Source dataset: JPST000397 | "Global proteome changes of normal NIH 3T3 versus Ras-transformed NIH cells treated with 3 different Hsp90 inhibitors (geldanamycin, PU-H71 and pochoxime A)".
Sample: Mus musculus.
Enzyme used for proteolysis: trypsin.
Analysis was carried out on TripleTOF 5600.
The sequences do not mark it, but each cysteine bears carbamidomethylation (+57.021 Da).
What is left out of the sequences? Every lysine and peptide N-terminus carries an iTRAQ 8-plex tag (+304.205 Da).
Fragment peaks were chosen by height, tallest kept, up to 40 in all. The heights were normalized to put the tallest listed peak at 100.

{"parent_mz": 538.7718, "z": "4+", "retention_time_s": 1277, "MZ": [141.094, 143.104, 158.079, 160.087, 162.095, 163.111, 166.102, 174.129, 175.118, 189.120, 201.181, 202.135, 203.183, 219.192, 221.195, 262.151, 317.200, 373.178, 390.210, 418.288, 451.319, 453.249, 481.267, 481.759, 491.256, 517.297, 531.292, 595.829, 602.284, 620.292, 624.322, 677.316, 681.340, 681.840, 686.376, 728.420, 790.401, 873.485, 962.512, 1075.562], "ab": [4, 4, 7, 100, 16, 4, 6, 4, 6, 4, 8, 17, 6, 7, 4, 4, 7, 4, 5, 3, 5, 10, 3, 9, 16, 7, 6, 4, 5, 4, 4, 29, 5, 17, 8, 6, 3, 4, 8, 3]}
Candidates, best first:
#1 LRSEDGVEGDLGETQSR	0.99
Theoretical neutral mass: 2151.0711 Da; Share of listed intensity explained: 36%; Bond coverage: 13 of 16; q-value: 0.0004; Source protein: AHNAK nucleoprotein (Ahnak, E9Q616); Protein's organism: Mus musculus; Residues whose order the peaks leave open: R2-D5
Identified fragments: 175.118 [y1+], 262.151 [y2+], 390.210 [y3+], 491.256 [y4+], 620.292 [y5+], 677.316 [y6+], 790.401 [y7+], 418.288 [b1+], 453.249 [b5++], 962.512 [b6+], 481.759 [b6++], 531.292 [b7++], 595.829 [b8++], 624.322 [b9++], 681.840 [b10++], 373.178 [y3-NH3+], 602.284 [y5-H2O+]